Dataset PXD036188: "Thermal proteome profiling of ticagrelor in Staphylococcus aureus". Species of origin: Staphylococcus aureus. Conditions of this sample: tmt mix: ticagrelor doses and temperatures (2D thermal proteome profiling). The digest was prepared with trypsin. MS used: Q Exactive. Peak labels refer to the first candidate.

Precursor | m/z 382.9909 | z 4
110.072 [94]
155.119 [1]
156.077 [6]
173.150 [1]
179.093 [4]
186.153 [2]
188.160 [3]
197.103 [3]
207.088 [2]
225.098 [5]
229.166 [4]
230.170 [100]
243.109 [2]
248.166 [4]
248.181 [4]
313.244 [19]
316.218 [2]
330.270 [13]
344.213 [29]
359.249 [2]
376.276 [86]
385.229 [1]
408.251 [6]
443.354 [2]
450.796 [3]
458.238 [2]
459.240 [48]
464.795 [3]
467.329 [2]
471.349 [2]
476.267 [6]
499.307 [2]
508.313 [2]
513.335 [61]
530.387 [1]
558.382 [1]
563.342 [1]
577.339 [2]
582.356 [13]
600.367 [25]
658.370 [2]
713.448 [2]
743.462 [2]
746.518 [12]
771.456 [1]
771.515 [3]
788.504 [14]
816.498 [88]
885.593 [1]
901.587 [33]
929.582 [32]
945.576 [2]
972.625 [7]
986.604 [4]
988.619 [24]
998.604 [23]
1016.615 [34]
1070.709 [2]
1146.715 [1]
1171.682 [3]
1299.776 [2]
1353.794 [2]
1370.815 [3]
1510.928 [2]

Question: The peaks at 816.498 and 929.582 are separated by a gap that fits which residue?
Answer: The gap equals 113.084 and corresponds to leucine or isoleucine (L/I), which has a residue mass of 113.084.

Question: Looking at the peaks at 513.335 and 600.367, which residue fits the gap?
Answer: A residue mass of 87.032, that of serine (S), matches the observed gap of 87.032.

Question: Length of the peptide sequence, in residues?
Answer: Peptide length = 7 residues.

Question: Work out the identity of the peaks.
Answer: 110.072 imm H; 197.103 int SH-CO; 207.088 int SH-H2O; 225.098 int SH; 230.170 whole tag; 316.218 a1; 344.213 b1; 359.249 y1-NH3; 376.276 y1; 385.229 b6^3+; 443.354 int K(tmt)L-CO; 459.240 b2; 471.349 int K(tmt)L; 513.335 y2; 558.382 int K(tmt)LS; 577.339 b6^2+; 582.356 y3-H2O; 600.367 y3; 713.448 y4; 788.504 a3; 816.498 b3; 901.587 a4; 929.582 b4; 988.619 a5; 998.604 b5-H2O; 1016.615 b5; 1070.709 y5

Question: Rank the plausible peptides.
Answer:
1. (tmt)-NDK(tmt)LSHK(tmt): 99%